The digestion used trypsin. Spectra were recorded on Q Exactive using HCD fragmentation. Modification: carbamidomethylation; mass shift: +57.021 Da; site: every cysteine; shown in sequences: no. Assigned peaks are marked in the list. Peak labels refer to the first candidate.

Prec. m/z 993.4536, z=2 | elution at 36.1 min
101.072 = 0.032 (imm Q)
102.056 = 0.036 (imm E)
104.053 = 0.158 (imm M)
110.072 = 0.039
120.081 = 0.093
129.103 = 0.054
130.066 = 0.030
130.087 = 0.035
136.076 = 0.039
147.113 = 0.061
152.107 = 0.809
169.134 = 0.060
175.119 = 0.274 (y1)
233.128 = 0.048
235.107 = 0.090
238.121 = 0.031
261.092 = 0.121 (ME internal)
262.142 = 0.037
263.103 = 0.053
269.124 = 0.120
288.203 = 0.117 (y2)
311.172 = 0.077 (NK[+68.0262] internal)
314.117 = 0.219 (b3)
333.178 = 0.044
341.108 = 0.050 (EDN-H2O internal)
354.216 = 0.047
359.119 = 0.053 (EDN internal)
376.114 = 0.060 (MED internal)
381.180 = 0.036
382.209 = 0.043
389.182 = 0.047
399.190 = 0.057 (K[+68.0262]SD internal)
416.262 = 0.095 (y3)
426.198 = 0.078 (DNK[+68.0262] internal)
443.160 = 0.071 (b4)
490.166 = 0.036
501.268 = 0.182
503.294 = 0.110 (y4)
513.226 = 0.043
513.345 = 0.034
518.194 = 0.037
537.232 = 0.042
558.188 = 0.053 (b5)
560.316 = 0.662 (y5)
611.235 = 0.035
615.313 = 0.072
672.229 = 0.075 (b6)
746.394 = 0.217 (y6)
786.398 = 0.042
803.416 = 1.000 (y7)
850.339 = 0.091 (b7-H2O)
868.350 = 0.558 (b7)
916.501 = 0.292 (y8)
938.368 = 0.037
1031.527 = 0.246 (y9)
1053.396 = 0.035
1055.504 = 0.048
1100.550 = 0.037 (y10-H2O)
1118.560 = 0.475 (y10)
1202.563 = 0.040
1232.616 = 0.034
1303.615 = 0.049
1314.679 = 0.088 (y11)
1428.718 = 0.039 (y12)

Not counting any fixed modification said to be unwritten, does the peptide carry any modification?
The answer is yes: cyclisation to pyroglutamate on the N-terminus and crotonylation on K7.

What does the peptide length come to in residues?
Residues: 17.

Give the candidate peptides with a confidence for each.
[-17.0265]-QAMEDNK[+68.0262]SDIGWGSQIR
Reliability: 99%
Competing matches: n/a

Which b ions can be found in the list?
b3, b4, b5, b6 and b7.

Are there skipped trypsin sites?
None present.

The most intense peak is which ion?
The ion at m/z 803.416 is y7, corresponding to the last 7 residues (GWGSQIR), charge 1+.

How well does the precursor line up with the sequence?
Calculation gives m/z 993.4547, hence an error of -1.1 ppm.